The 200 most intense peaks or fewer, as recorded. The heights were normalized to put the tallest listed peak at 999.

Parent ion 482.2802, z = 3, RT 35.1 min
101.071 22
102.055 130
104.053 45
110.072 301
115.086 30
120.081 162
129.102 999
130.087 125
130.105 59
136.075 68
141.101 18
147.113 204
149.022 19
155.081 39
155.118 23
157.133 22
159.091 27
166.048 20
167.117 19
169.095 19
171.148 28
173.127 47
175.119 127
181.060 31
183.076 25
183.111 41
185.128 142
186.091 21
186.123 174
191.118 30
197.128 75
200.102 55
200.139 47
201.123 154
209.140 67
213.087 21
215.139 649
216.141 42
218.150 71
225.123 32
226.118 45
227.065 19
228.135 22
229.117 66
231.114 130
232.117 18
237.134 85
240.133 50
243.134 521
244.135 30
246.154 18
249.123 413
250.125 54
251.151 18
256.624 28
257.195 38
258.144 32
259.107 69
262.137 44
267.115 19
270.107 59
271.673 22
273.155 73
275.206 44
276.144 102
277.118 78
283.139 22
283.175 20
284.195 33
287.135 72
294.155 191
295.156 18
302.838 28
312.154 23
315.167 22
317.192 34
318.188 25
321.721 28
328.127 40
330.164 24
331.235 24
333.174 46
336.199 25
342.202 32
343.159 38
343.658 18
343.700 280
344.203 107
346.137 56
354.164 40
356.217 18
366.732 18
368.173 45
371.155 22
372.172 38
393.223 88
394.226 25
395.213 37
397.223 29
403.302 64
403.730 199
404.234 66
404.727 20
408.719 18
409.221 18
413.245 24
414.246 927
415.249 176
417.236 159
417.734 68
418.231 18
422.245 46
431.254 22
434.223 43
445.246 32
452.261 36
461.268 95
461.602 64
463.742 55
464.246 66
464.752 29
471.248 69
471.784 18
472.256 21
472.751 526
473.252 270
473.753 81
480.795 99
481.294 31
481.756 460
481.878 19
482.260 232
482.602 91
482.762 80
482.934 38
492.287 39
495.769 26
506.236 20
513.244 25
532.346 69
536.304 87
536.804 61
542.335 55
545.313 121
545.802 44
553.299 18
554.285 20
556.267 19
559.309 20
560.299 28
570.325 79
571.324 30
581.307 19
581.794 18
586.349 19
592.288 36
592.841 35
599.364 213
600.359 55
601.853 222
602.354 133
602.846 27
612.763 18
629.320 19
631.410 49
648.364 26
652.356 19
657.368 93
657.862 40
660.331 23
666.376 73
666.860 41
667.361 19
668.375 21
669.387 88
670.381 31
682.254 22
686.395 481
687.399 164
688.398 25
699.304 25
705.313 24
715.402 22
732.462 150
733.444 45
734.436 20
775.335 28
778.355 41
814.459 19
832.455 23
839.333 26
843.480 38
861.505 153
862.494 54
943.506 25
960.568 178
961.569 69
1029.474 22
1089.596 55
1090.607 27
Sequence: LELEVETVEKKK [99%]
Mods: none
Formula: C64H113N15O22
Calculated monoisotopic mass: 1443.8185 Da
Error: +0.2 ppm
Taxon: Mus musculus
Order not shown by the fragments: none
Matched peaks: 102.055 is imm. E; 129.102 is y1-H2O; 130.087 is y1-NH3; 130.105 is y1-H2O iso1; 147.113 is y1; 215.139 is a2; 216.141 is a2 iso1; 225.123 is b2-H2O; 243.134 is b2; 244.135 is b2 iso1; 257.195 is y2-H2O; 275.206 is y2; 312.154 is internal-VET-H2O; 330.164 is internal-VET; 342.202 is internal-LEV; 356.217 is b3; 366.732 is y6(2+); 403.302 is y3; 422.245 is y7-H2O(2+); 431.254 is y7(2+); 471.248 is internal-ELEV; 471.784 is y8-H2O(2+); 472.256 is internal-ELEV iso1; 532.346 is y4; 536.304 is y9-H2O(2+); 536.804 is y9-H2O(2+) iso1; 545.313 is y9(2+); 592.841 is y10-H2O(2+); 601.853 is y10(2+); 602.354 is y10(2+) iso1; 631.410 is y5; 657.368 is y11-H2O(2+); 657.862 is y11-NH3(2+); 666.376 is y11(2+); 732.462 is y6; 861.505 is y7; 960.568 is y8; 961.569 is y8 iso1

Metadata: The sample originates from Mus musculus. Sample details: strain: NRAS-mutated mouse melanoma cells; material: cultured melanoma cells; medium: HAM F-12 with 10% fetal bovine serum; extract: anti-ARAF immunoprecipitation, on-bead tryptic digest. Digestion of the proteins employed trypsin. Instrument: Q Exactive HF-X, HCD.